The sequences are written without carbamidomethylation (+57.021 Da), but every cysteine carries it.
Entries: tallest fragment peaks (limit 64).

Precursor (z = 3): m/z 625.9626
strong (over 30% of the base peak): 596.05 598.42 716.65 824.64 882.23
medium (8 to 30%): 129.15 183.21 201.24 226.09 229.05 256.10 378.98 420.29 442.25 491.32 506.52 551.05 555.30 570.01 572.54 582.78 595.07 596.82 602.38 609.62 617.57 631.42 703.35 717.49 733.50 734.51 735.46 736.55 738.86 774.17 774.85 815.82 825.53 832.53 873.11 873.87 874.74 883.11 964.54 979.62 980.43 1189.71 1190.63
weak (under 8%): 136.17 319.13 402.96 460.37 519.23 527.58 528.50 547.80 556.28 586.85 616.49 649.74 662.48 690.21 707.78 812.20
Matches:
1) IDTDGNAPKDNPFTGGEK (confidence 99%)
Mods: none | Calculated monoisotopic mass: 1874.8646 Da | Error: +0.7 ppm | Precursor neutral mass: 1874.866 Da
Assigned peaks:
y5+ 491.32
y7+ 735.46
y9+ 964.54
y11+ 1189.71
y14++ 716.65
y15++ 774.17
y16++ 824.64
y17++ 882.23
b2+ 229.05
b6+ 616.49
y1-H2O+ 129.15
y8-NH3+ 832.53
y17-H2O++ 873.11
b6-H2O+ 598.42
a2+ 201.24
y7+ 13C 736.55
y11+ 13C 1190.63

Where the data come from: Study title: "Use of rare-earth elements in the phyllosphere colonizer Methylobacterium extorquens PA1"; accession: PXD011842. Sample species: Methylorubrum extorquens PA1. Conditions of this sample: strain: PA1; material: bacterial cells. For digestion, trypsin was used. Mass spectrometer Orbitrap Fusion, fragmentation HCD. MS2 resolution: low (0.5 m/z tolerance).